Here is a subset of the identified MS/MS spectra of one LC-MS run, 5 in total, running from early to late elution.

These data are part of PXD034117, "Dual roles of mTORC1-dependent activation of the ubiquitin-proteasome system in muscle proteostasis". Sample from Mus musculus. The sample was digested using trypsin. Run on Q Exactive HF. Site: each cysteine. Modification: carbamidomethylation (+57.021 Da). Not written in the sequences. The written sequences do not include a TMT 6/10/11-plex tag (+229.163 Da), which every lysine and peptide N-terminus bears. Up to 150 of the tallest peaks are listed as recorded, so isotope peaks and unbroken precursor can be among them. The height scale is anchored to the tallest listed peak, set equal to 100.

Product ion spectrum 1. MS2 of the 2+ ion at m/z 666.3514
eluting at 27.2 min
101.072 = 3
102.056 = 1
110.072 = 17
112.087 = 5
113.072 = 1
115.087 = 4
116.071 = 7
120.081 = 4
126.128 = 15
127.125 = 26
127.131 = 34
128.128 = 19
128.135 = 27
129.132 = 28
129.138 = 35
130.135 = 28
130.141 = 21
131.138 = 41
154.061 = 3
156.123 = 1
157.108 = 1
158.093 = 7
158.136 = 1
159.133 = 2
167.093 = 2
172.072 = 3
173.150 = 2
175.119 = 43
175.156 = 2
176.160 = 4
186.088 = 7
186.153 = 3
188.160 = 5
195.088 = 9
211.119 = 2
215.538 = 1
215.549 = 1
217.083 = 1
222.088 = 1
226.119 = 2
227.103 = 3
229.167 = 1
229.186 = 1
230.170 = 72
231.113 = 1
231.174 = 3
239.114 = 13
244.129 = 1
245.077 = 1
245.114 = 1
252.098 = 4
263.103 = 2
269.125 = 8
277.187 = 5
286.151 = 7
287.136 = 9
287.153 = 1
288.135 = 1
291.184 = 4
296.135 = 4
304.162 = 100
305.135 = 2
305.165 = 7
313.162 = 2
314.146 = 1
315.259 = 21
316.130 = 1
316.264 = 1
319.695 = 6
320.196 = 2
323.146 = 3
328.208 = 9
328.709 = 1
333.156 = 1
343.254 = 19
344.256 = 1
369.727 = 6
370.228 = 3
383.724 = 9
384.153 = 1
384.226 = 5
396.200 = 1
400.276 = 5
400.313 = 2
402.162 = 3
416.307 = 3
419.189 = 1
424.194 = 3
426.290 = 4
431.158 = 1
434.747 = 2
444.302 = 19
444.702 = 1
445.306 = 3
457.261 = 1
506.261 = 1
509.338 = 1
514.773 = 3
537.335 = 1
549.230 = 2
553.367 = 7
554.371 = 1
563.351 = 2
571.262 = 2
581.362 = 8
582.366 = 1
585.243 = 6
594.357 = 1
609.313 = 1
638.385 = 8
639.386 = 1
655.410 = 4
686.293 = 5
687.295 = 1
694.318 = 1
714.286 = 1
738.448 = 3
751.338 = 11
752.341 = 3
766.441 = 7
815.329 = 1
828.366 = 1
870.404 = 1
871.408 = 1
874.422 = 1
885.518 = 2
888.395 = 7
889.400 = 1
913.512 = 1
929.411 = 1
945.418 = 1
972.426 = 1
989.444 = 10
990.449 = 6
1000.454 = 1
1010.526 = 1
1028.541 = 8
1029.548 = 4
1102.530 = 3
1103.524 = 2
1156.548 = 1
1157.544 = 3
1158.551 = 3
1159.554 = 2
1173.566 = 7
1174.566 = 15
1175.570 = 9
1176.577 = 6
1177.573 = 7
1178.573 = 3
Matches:
- ITHGQFDER (confident, 99%)
Mass error: +3.7 ppm
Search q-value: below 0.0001
Observed mass: 1330.688 Da
Peak labels: 101.072 [imm(Q)] | 102.056 [imm(E)] | 110.072 [imm(H)] | 112.087 [imm(R-NH3)] | 120.081 [imm(F)] | 126.128 [reporter] | 127.125 [reporter] | 127.131 [reporter] | 128.128 [reporter] | 128.135 [reporter] | 129.132 [reporter] | 129.138 [reporter] | 130.135 [reporter] | 130.141 [reporter] | 131.138 [reporter] | 157.108 [y1-H2O+] | 158.093 [y1-NH3+] | 167.093 [HG-CO internal] | 175.119 [y1+] | 186.088 [GQ internal] | 195.088 [HG internal] | 211.119 [TH-CO internal] | 217.083 [DE-CO internal] | 230.170 [cleaved tag] | 231.174 [cleaved tag isotope] | 239.114 [TH internal] | 245.077 [DE internal] | 263.103 [FD internal] | 286.151 [y2-H2O+] | 287.136 [y2-NH3+] | 287.153 [y2-H2O+ isotope] | 296.135 [THG internal] | 304.162 [y2+] | 305.165 [y2+ isotope] | 315.259 [a1+] | 316.264 [a1+ isotope] | 319.695 [b4++] | 320.196 [b4++ isotope] | 323.146 [HGQ internal] | 333.156 [GQF internal] | 343.254 [b1+] | 344.256 [b1+ isotope] | 383.724 [b5++] | 384.226 [b5++ isotope] | 402.162 [y3-NH3+] | 416.307 [a2+] | 419.189 [y3+] | 424.194 [THGQ internal] | 426.290 [b2-H2O+] | 444.302 [b2+] | 444.702 [y7++] | 445.306 [b2+ isotope] | 457.261 [b6++] | 506.261 [b7-NH3++] | 514.773 [b7++] | 549.230 [y4-NH3+] | 553.367 [a3+] | 554.371 [a3+ isotope] | 563.351 [b3-H2O+] | 581.362 [b3+] | 582.366 [b3+ isotope] | 638.385 [b4+] | 639.386 [b4+ isotope] | 694.318 [y5+] | 738.448 [a5+] | 751.338 [y6+] | 752.341 [y6+ isotope] | 766.441 [b5+] | 885.518 [a6+] | 888.395 [y7+] | 889.400 [y7+ isotope] | 913.512 [b6+] | 972.426 [y8-NH3+] | 989.444 [y8+] | 990.449 [y8+ isotope] | 1010.526 [b7-H2O+] | 1028.541 [b7+] | 1029.548 [b7+ isotope]

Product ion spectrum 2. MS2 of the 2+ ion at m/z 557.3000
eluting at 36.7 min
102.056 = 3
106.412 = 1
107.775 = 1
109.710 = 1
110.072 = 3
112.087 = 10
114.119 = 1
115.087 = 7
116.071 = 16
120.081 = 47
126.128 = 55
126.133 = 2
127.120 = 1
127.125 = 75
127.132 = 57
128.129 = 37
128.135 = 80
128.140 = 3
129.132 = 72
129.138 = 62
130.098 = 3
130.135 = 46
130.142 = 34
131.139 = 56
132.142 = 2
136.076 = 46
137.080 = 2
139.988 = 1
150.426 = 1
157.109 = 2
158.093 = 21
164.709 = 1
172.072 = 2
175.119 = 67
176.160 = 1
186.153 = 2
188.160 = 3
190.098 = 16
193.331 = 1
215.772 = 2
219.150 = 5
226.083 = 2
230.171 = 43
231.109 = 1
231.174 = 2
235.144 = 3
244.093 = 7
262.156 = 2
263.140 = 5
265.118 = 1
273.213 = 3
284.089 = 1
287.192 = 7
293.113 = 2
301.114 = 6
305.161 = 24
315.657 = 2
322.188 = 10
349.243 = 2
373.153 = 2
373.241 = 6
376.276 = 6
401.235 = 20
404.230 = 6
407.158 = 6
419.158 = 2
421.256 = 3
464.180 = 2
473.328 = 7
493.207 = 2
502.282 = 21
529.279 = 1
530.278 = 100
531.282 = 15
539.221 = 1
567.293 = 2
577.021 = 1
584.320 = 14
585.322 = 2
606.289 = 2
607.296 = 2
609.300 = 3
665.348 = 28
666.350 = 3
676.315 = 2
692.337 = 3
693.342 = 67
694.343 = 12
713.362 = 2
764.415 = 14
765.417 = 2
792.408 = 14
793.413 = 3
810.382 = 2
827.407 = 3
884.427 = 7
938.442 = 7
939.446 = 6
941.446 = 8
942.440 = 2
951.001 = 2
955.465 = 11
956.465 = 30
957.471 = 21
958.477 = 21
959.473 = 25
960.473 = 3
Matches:
- GNEYVFR (confident, 99%)
Mass error: +3.3 ppm
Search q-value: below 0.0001
Observed mass: 1112.585 Da
Peak labels: 102.056 [imm(E)] | 112.087 [imm(R-NH3)] | 120.081 [imm(F)] | 126.128 [reporter] | 126.133 [reporter] | 127.120 [reporter] | 127.125 [reporter] | 127.132 [reporter] | 128.129 [reporter] | 128.135 [reporter] | 128.140 [reporter] | 129.132 [reporter] | 129.138 [reporter] | 130.135 [reporter] | 130.142 [reporter] | 131.139 [reporter] | 132.142 [reporter isotope] | 136.076 [imm(Y)] | 137.080 [imm(Y) isotope] | 157.109 [y1-H2O+] | 158.093 [y1-NH3+] | 175.119 [y1+] | 226.083 [NE-H2O internal] | 230.171 [cleaved tag] | 231.174 [cleaved tag isotope] | 235.144 [YV-CO internal] | 244.093 [NE internal] | 263.140 [YV internal] | 265.118 [EY-CO internal] | 287.192 [b1+] | 293.113 [EY internal] | 305.161 [y2-NH3+] | 322.188 [y2+] | 373.241 [a2+] | 401.235 [b2+] | 404.230 [y3-NH3+] | 407.158 [NEY internal] | 421.256 [y3+] | 502.282 [a3+] | 530.278 [b3+] | 531.282 [b3+ isotope] | 567.293 [y4-NH3+] | 584.320 [y4+] | 585.322 [y4+ isotope] | 665.348 [a4+] | 666.350 [a4+ isotope] | 676.315 [b4-NH3+] | 693.342 [b4+] | 694.343 [b4+ isotope] | 713.362 [y5+] | 764.415 [a5+] | 765.417 [a5+ isotope] | 792.408 [b5+] | 793.413 [b5+ isotope] | 810.382 [y6-NH3+] | 827.407 [y6+]

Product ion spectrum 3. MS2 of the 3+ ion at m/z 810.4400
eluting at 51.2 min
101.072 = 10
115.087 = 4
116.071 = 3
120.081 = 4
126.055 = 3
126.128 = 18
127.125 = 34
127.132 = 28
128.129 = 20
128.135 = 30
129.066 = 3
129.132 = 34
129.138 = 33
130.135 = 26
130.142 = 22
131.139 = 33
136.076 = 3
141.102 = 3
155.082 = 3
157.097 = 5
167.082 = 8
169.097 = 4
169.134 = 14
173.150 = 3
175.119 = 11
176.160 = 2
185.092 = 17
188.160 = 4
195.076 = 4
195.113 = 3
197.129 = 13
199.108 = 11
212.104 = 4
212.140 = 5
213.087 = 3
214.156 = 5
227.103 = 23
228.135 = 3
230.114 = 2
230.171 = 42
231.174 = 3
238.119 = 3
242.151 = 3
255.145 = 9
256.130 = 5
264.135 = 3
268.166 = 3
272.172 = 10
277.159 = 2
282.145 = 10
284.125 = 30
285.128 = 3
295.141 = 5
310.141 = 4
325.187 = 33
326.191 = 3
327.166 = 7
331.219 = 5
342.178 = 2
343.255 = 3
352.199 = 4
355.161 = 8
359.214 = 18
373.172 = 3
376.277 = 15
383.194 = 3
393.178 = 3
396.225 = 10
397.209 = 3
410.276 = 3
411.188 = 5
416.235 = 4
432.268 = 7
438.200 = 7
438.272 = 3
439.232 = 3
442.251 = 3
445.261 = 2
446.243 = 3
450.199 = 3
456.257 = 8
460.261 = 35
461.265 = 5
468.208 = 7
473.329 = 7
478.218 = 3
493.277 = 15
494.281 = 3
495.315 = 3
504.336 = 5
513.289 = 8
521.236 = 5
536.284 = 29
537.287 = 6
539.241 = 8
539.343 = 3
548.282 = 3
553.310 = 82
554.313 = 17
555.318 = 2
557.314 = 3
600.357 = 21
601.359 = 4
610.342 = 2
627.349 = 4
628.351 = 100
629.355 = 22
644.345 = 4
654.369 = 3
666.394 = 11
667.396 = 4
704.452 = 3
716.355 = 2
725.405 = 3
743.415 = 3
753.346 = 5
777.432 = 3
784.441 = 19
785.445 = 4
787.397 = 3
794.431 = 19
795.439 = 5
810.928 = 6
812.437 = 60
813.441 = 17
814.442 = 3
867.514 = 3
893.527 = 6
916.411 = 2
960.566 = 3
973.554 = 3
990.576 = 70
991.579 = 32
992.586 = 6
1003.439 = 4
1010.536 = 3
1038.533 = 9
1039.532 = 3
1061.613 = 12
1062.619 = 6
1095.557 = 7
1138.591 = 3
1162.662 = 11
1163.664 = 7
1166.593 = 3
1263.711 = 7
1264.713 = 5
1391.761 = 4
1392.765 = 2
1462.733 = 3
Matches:
- ETPAPSPEGATTAPVQIPPSPR (confident, 99%)
Mass error: +7.4 ppm
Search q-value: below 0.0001
Observed mass: 2428.298 Da
Peak labels: 101.072 [imm(Q)] | 126.128 [reporter] | 127.125 [reporter] | 127.132 [reporter] | 128.129 [reporter] | 128.135 [reporter] | 129.066 [GA internal] | 129.132 [reporter] | 129.138 [reporter] | 130.135 [reporter] | 130.142 [reporter] | 131.139 [reporter] | 141.102 [PA-CO internal] | 157.097 [PS-CO internal] | 167.082 [PS-H2O internal] | 169.097 [PA internal] | 169.134 [PV-CO internal] | 175.119 [y1+] | 185.092 [PS internal] | 195.113 [PP internal] | 197.129 [PV internal] | 199.108 [TP internal] | 212.104 [GAT-H2O internal] | 214.156 [QI-CO internal] | 227.103 [PE internal] | 228.135 [VQ internal] | 230.114 [GAT internal] | 230.171 [cleaved tag] | 231.174 [cleaved tag isotope] | 238.119 [APS-H2O internal] | 242.151 [QI internal] | 255.145 [y2-NH3+] | 256.130 [APS internal] | 264.135 [PSP-H2O internal] | 268.166 [APV internal] | 272.172 [y2+] | 277.159 [y5++] | 282.145 [PSP internal] | 284.125 [PEG internal] | 285.128 [PEG internal isotope] | 325.187 [y6-NH3++] | 331.219 [a1+] | 342.178 [y3-NH3+] | 355.161 [PEGA internal] | 359.214 [b1+] | 396.225 [APVQ internal] | 411.188 [PSPE internal] | 432.268 [a2+] | 438.272 [PVQI internal] | 439.232 [y4-NH3+] | 442.251 [b2-H2O+] | 456.257 [y4+] | 460.261 [b2+] | 461.265 [b2+ isotope] | 468.208 [PSPEG internal] | 536.284 [y5-NH3+] | 537.287 [y5-NH3+ isotope] | 553.310 [y5+] | 554.313 [y5+ isotope] | 555.318 [y5+ 2nd isotope] | 557.314 [b3+] | 600.357 [a4+] | 601.359 [a4+ isotope] | 610.342 [b4-H2O+] | 628.351 [b4+] | 629.355 [b4+ isotope] | 666.394 [y6+] | 667.396 [y6+ isotope] | 725.405 [b5+] | 777.432 [y7-NH3+] | 784.441 [a6+] | 785.445 [a6+ isotope] | 794.431 [b6-H2O+] | 795.439 [b6-H2O+ isotope] | 812.437 [b6+] | 813.441 [b6+ isotope] | 814.442 [b6+ 2nd isotope] | 893.527 [y8+] | 973.554 [y9-NH3+] | 990.576 [y9+] | 991.579 [y9+ isotope] | 992.586 [y9+ 2nd isotope] | 1010.536 [a8+] | 1038.533 [b8+] | 1039.532 [b8+ isotope] | 1061.613 [y10+] | 1062.619 [y10+ isotope] | 1095.557 [b9+] | 1138.591 [a10+] | 1162.662 [y11+] | 1163.664 [y11+ isotope] | 1166.593 [b10+] | 1263.711 [y12+] | 1264.713 [y12+ isotope] | 1391.761 [y14+] | 1392.765 [y14+ isotope]

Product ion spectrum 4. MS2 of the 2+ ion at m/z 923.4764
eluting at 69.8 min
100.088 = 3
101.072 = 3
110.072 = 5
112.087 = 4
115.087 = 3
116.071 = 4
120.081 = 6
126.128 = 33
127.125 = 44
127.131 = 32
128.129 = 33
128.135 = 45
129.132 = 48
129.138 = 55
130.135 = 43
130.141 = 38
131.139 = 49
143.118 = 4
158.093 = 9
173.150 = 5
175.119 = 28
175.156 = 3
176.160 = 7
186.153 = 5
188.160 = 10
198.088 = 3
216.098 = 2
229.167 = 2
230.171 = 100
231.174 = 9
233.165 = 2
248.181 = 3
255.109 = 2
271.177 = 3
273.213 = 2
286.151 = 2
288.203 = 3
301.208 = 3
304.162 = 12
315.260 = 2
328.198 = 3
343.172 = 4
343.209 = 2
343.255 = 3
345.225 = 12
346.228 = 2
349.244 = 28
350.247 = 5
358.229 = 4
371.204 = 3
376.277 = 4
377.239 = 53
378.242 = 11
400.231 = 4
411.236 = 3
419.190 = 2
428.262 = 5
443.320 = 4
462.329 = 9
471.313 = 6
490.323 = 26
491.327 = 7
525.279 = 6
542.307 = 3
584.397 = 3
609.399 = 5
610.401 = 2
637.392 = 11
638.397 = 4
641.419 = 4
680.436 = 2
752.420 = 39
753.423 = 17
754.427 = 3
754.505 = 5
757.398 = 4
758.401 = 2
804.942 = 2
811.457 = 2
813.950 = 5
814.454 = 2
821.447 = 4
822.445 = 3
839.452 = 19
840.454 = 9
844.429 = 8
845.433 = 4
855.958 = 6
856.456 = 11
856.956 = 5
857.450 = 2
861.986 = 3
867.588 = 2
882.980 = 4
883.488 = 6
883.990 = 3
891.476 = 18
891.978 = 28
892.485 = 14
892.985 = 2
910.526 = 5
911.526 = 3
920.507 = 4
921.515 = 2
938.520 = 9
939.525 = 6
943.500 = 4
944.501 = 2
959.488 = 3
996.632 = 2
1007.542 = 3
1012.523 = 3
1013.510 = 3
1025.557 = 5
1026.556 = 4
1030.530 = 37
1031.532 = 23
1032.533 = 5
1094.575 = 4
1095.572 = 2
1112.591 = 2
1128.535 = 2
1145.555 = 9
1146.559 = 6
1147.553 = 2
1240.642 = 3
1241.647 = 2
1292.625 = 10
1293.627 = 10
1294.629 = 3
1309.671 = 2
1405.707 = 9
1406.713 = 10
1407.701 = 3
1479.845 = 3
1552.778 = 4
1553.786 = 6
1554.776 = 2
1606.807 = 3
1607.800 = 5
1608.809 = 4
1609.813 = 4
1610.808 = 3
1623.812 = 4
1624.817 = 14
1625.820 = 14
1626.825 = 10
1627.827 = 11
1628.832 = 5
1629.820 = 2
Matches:
- FLFDSVSSQNM(ox)GLR (confident, 99%)
Mass error: +4.8 ppm
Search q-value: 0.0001
Observed mass: 1844.938 Da
Peak labels: 101.072 [imm(Q)] | 112.087 [imm(R-NH3)] | 120.081 [imm(F)] | 126.128 [reporter] | 127.125 [reporter] | 127.131 [reporter] | 128.129 [reporter] | 128.135 [reporter] | 129.132 [reporter] | 129.138 [reporter] | 130.135 [reporter] | 130.141 [reporter] | 131.139 [reporter] | 158.093 [y1-NH3+] | 175.119 [y1+] | 230.171 [cleaved tag] | 231.174 [cleaved tag isotope] | 271.177 [y2-NH3+] | 288.203 [y2+] | 328.198 [y3-NH3+] | 345.225 [y3+] | 346.228 [y3+ isotope] | 349.244 [a1+] | 350.247 [a1+ isotope] | 377.239 [b1+] | 378.242 [b1+ isotope] | 428.262 [y4-CH4SO+] | 462.329 [a2+] | 490.323 [b2+] | 491.327 [b2+ isotope] | 542.307 [y5-CH4SO+] | 609.399 [a3+] | 610.401 [a3+ isotope] | 637.392 [b3+] | 638.397 [b3+ isotope] | 752.420 [b4+] | 753.423 [b4+ isotope] | 754.427 [b4+ 2nd isotope] | 757.398 [y7-CH4SO+] | 758.401 [y7-CH4SO+ isotope] | 811.457 [a5+] | 821.447 [b5-H2O+] | 822.445 [b5-H2O+ isotope] | 839.452 [b5+] | 840.454 [b5+ isotope] | 844.429 [y8-CH4SO+] | 845.433 [y8-CH4SO+ isotope] | 891.476 [precursor-CH4SO++] | 891.978 [precursor-CH4SO++ isotope] | 892.485 [precursor-CH4SO++ 2nd isotope] | 892.985 [precursor-CH4SO++ 3rd isotope] | 910.526 [a6+] | 911.526 [a6+ isotope] | 920.507 [b6-H2O+] | 921.515 [b6-H2O+ isotope] | 938.520 [b6+] | 939.525 [b6+ isotope] | 943.500 [y9-CH4SO+] | 944.501 [y9-CH4SO+ isotope] | 1007.542 [b7-H2O+] | 1025.557 [b7+] | 1026.556 [b7+ isotope] | 1030.530 [y10-CH4SO+] | 1031.532 [y10-CH4SO+ isotope] | 1032.533 [y10-CH4SO+ 2nd isotope] | 1094.575 [b8-H2O+] | 1095.572 [b8-H2O+ isotope] | 1112.591 [b8+] | 1145.555 [y11-CH4SO+] | 1146.559 [y11-CH4SO+ isotope] | 1147.553 [y11-CH4SO+ 2nd isotope] | 1240.642 [b9+] | 1241.647 [b9+ isotope] | 1292.625 [y12-CH4SO+] | 1293.627 [y12-CH4SO+ isotope] | 1294.629 [y12-CH4SO+ 2nd isotope] | 1405.707 [y13-CH4SO+] | 1406.713 [y13-CH4SO+ isotope]

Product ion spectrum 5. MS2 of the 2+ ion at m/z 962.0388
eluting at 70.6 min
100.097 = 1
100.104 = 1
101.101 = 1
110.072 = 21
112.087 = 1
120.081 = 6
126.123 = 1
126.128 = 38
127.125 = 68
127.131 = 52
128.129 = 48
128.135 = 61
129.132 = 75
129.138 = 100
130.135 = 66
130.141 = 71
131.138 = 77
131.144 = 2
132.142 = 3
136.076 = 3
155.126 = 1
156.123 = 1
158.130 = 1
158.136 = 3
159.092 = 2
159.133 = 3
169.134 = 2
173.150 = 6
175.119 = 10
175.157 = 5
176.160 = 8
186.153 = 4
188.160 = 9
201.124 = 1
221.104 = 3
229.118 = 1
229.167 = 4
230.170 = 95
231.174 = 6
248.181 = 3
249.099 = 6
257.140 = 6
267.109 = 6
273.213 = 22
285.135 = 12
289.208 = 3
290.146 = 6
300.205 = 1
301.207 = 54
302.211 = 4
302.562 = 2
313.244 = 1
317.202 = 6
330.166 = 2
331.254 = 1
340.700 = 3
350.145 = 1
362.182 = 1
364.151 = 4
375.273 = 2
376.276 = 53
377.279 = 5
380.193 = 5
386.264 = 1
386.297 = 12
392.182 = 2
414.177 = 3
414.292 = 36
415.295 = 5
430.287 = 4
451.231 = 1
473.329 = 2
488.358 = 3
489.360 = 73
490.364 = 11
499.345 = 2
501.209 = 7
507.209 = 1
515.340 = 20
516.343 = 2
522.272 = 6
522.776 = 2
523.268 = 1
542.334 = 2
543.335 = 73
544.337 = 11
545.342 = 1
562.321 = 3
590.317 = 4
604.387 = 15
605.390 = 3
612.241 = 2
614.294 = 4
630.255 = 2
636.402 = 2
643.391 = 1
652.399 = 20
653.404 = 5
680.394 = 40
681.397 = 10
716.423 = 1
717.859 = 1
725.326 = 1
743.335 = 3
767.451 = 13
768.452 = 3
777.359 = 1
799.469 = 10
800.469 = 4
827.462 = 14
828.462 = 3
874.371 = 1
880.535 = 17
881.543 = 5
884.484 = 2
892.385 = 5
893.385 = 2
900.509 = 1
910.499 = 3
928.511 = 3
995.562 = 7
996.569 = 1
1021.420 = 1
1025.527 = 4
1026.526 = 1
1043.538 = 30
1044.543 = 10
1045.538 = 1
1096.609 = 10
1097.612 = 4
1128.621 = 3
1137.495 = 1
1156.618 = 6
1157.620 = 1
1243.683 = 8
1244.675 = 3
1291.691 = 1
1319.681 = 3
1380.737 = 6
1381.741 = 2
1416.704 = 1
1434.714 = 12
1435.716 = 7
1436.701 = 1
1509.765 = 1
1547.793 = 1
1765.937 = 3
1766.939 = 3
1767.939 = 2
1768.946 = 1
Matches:
- ALEHFTDLYDIK (confident, 99%)
Mass error: +3.9 ppm
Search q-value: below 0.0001
Observed mass: 1922.063 Da
Peak labels: 110.072 [imm(H)] | 120.081 [imm(F)] | 126.123 [reporter] | 126.128 [reporter] | 127.125 [reporter] | 127.131 [reporter] | 128.129 [reporter] | 128.135 [reporter] | 129.132 [reporter] | 129.138 [reporter] | 130.135 [reporter] | 130.141 [reporter] | 131.138 [reporter] | 131.144 [reporter] | 132.142 [reporter isotope] | 136.076 [imm(Y)] | 201.124 [DL-CO internal] | 229.118 [DL internal] | 230.170 [cleaved tag] | 231.174 [cleaved tag isotope] | 249.099 [EH-H2O internal] | 257.140 [HF-CO internal] | 267.109 [EH internal] | 273.213 [a1+] | 285.135 [HF internal] | 301.207 [b1+] | 302.211 [b1+ isotope] | 330.166 [TDL internal] | 362.182 [LEH-H2O internal] | 364.151 [FTD internal] | 376.276 [y1+] | 377.279 [y1+ isotope] | 380.193 [LEH internal] | 386.297 [a2+] | 392.182 [DLY internal] | 414.177 [EHF internal] | 414.292 [b2+] | 415.295 [b2+ isotope] | 489.360 [y2+] | 490.364 [y2+ isotope] | 501.209 [HFTD internal] | 507.209 [DLYD internal] | 515.340 [a3+] | 516.343 [a3+ isotope] | 522.272 [b7++] | 522.776 [b7++ isotope] | 543.335 [b3+] | 544.337 [b3+ isotope] | 545.342 [b3+ 2nd isotope] | 604.387 [y3+] | 605.390 [y3+ isotope] | 652.399 [a4+] | 653.404 [a4+ isotope] | 680.394 [b4+] | 681.397 [b4+ isotope] | 717.859 [b10++] | 767.451 [y4+] | 768.452 [y4+ isotope] | 799.469 [a5+] | 800.469 [a5+ isotope] | 827.462 [b5+] | 828.462 [b5+ isotope] | 880.535 [y5+] | 881.543 [y5+ isotope] | 900.509 [a6+] | 910.499 [b6-H2O+] | 928.511 [b6+] | 995.562 [y6+] | 996.569 [y6+ isotope] | 1025.527 [b7-H2O+] | 1026.526 [b7-H2O+ isotope] | 1043.538 [b7+] | 1044.543 [b7+ isotope] | 1045.538 [b7+ 2nd isotope] | 1096.609 [y7+] | 1097.612 [y7+ isotope] | 1128.621 [a8+] | 1156.618 [b8+] | 1157.620 [b8+ isotope] | 1243.683 [y8+] | 1244.675 [y8+ isotope] | 1291.691 [a9+] | 1319.681 [b9+] | 1380.737 [y9+] | 1381.741 [y9+ isotope] | 1416.704 [b10-H2O+] | 1434.714 [b10+] | 1435.716 [b10+ isotope] | 1547.793 [b11+]